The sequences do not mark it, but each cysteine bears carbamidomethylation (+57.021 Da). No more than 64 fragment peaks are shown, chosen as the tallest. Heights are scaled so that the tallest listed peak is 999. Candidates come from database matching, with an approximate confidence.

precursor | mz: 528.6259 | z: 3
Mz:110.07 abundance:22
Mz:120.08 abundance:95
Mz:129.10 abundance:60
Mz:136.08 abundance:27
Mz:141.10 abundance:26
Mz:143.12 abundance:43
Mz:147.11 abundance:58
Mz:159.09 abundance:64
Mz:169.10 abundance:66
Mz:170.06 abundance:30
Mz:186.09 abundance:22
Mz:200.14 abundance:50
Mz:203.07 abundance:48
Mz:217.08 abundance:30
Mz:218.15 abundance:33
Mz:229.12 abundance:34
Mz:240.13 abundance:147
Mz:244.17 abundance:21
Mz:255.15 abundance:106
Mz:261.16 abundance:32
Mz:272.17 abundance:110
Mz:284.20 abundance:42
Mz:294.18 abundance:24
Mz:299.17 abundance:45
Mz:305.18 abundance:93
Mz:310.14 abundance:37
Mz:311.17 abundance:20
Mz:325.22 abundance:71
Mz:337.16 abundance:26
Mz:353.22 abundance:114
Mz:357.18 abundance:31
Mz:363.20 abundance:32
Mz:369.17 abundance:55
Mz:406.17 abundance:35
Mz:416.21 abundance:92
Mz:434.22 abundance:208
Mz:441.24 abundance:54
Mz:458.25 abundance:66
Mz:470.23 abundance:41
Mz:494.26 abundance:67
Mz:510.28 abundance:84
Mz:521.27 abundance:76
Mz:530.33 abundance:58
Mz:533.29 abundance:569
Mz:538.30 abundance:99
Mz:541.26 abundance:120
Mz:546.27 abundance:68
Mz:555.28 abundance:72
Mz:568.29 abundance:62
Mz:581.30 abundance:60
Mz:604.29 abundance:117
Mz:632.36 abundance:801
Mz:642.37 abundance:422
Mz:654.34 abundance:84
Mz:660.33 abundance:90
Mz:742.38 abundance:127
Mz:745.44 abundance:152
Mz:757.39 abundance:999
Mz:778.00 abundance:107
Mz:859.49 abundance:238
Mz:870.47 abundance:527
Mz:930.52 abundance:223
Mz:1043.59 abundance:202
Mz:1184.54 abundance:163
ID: SDVPAAIANIVVESAK
Estimated confidence: very strong, 99%
Modifications: none
Formula: C69H118N18O24
Calculated monoisotopic mass: 1582.8566 Da
Precursor mass error: -0.5 ppm
Intensity explained: 42%
Protein: 6-phosphogluconolactonase (PPAR00522_LOCUS5963, A0A7S0UUJ4)
Location: 110-125
Residues the ladder does not order: S1-D2, V3-A5
Assigned peaks: 147.11: y1, 218.15: y2, 305.18: y3, 434.22: y4, 533.29: y5, 632.36: y6, 745.44: y7, 859.49: y8, 930.52: y9, 203.07: b2, 470.23: b5, 541.26: b6, 654.34: b7, 129.10: y1-H2O, 200.14: y2-H2O, 416.21: y4-H2O, 240.13: internal-PAA, 299.17: internal-IAN, 353.22: internal-PAAI, 538.30: internal-PAAIAN

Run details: The sample derives from Polytomella sp. SAG 198.80. The study asks which metabolic pathways let the non-photosynthetic green alga Polytomella sp. assimilate butyrate, a volatile fatty acid found in dark fermentation effluents. Cells were grown on acetate or butyrate at 1 gC/L, sampled in exponential phase and compared by label-free quantitative proteomics, with three biological replicates per carbon source. Recorded for this sample: strain: SAG 198.80; material: cells; medium: HAP medium with acetate (1 gC/L); time: exponential growth phase. Proteins were proteolysed with trypsin. Mass spectrometer: Q Exactive HF.